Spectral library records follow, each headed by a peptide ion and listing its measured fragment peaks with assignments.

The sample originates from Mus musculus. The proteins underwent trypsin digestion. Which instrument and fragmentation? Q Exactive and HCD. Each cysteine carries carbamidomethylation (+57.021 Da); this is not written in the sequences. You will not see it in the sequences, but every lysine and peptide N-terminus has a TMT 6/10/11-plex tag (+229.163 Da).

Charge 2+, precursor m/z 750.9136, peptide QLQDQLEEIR
102.056,8 (immonium E)
110.072,23
112.087,7 (immonium R-NH3)
116.071,8
136.076,8
156.113,9
158.093,16 (y1-NH3)
167.082,7
173.150,6
175.119,54 (y1)
175.156,7
176.160,7
186.153,5
188.160,9
195.077,5
197.129,6
215.139,6 (int LE-CO)
225.123,5 (int LE-H2O)
230.170,100 (cleaved tag)
243.134,5 (int LE)
244.093,6 (int QD)
247.197,9
258.156,11
271.177,11 (y2-NH3)
272.172,5
282.109,6
288.203,60 (y2)
313.207,6
330.234,19 (a1)
345.197,5
354.166,5
358.229,45 (b1)
372.281,5
376.276,44
417.246,11 (y3)
463.308,25
471.314,19 (b2)
489.360,7
490.194,11
508.204,5
508.244,6
508.747,7
513.334,7
564.785,6
576.392,16
599.371,18 (b3)
603.280,6
620.309,5
687.385,29
714.398,29 (b4)
721.382,21
753.382,8
769.421,11 (y6-H2O)
787.432,21 (y6)
824.507,5
842.458,21 (b5)
883.523,7
902.457,7 (y7)
955.543,8 (b6)
1030.507,6
1084.581,7 (b7)
1143.607,7 (y9)
1213.629,7 (b8)
1343.695,13
ID confidence: very high